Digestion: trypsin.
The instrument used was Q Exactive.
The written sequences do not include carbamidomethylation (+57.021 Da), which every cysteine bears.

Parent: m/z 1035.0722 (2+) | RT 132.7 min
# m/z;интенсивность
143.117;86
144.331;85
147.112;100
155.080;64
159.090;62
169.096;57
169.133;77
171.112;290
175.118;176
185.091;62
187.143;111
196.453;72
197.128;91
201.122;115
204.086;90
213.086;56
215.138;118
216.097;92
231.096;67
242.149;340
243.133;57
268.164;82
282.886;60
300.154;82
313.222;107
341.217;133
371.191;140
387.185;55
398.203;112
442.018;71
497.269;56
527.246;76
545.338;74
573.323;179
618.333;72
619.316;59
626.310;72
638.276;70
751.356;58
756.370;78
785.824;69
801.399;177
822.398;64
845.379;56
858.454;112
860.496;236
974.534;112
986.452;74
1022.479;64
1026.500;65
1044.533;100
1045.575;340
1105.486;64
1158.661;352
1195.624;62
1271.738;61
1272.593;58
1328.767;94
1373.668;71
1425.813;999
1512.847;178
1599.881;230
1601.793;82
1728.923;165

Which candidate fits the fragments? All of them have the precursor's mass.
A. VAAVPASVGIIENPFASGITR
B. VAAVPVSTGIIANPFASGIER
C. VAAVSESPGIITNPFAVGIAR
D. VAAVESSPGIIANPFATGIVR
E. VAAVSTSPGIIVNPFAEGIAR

Answer: D

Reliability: 0.99
Fragment matches:
y14+: 1425.813
y11+: 1158.661
b3+: 242.149
y10+: 1045.575
b2+: 171.112
y8+: 860.496
y16+: 1599.881
y15+: 1512.847
y1+: 175.118
y17+: 1728.923
int. AAVE: 371.191
b4+: 341.217
y9+: 974.534
a4+: 313.222
y13+: 1328.767
a2+: 143.117
int. AVE: 300.154
int. PGI: 268.164
y5+: 545.338
b7-H2O+: 626.310
int. PG: 155.080
int. SP: 185.091
y12+: 1271.738
int. AVES: 387.185